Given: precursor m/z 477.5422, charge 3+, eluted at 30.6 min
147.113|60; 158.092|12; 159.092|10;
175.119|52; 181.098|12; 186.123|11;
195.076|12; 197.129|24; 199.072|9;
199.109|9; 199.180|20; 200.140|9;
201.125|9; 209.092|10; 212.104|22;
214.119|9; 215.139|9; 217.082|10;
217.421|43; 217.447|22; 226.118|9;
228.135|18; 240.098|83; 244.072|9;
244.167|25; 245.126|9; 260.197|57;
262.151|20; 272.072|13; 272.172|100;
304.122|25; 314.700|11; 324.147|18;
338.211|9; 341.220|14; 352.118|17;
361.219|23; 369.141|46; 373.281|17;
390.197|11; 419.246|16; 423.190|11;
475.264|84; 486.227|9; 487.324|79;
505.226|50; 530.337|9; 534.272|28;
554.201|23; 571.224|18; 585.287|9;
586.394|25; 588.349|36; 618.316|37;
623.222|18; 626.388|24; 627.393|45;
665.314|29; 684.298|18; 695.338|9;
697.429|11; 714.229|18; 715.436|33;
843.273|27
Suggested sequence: HWDDC[Carbamidomethyl]ELNVSR
Confidence in the match: 0.99
Calculated monoisotopic mass: 1429.6045 Da
Cleavages seen: 8 of 10
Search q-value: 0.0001
Residues whose order the peaks leave open: H1-W2
Marked peaks: 158.092 [y1-NH3], 159.092 [imm W], 175.119 [y1], 245.126 [y2-NH3], 262.151 [y2], 324.147 [b2], 361.219 [y3], 475.264 [y4], 554.201 [b4], 588.349 [y5], 714.229 [b5], 843.273 [b6]

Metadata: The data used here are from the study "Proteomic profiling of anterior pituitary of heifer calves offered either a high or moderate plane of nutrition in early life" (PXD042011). Sample source (organism): Bos taurus. Conditions of this sample: material: anterior pituitary; treatment: high plane of nutrition; time: 21 weeks of age. The proteins underwent trypsin digestion. The measurements used Q Exactive HF as the mass spectrometer and HCD for fragmentation.